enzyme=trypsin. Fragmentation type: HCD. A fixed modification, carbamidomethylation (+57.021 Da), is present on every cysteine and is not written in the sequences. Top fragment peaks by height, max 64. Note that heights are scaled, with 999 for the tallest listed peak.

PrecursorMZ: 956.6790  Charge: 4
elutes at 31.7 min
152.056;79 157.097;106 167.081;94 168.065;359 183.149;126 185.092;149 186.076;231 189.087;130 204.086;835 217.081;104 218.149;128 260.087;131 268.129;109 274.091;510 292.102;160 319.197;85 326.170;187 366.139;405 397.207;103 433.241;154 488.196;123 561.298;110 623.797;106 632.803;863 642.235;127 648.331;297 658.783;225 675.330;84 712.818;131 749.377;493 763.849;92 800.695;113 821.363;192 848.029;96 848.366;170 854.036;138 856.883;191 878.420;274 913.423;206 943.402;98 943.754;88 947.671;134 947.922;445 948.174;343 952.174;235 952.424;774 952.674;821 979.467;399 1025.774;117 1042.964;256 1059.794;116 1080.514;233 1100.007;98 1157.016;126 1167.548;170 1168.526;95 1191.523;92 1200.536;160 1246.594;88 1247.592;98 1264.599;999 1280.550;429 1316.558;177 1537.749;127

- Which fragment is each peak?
  y2 +AK = 218.15, y3 +T = 319.20, y4 +N = 433.24, y5 +Q = 561.30, y6 +S = 648.33, y7 +T = 749.38, y8 +E = 878.42, y9 +T = 979.47, y10 +T = 1080.51, y11 +S = 1167.55, y12 +P = 1264.60, y12^2 = 632.80, y13^2 +C = 712.82, b2 +SE = 217.08, b6 = 675.33, b12 = 1316.56, b12^2 = 658.78, b14^2 +PI = 763.85, b15^2 +D = 821.36, b16^2 +A = 856.88, b17^2 +L = 913.42, b20^2 +SGD = 1042.96, b22^2 +LD = 1157.02, b23^2 +S = 1200.54, b23^3 = 800.70, b24^2 +C = 1280.55, b24^3 = 854.04, b29^3 = 1025.77, y12-H2O = 1246.59, y12-H2O^2 = 623.80, b16-NH3^2 = 848.37, b23-H2O^2 = 1191.52, a2 = 189.09, p-H2O^4 = 952.17, p-NH3^4 = 952.42, PS-CO internal = 157.10, PS-H2O internal = 167.08, PS internal = 185.09, SGD internal = 260.09, DPI internal = 326.17, PIDA internal = 397.21, PADDQD internal = 642.24, p-NH3^4 isotope = 952.67, y12-H2O isotope = 1247.59

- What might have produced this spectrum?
  SEDSKKPADDQDPIDALSGDLDSCPSTTETSQNTAK [confident]

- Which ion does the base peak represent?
  The ion y12 accounts for m/z 1264.599: the last 12 residues (PSTTETSQNTAK), charge 1+.

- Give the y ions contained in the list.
  y2, y3, y4, y5, y6, y7, y8, y9, y10, y11, y12 and y13.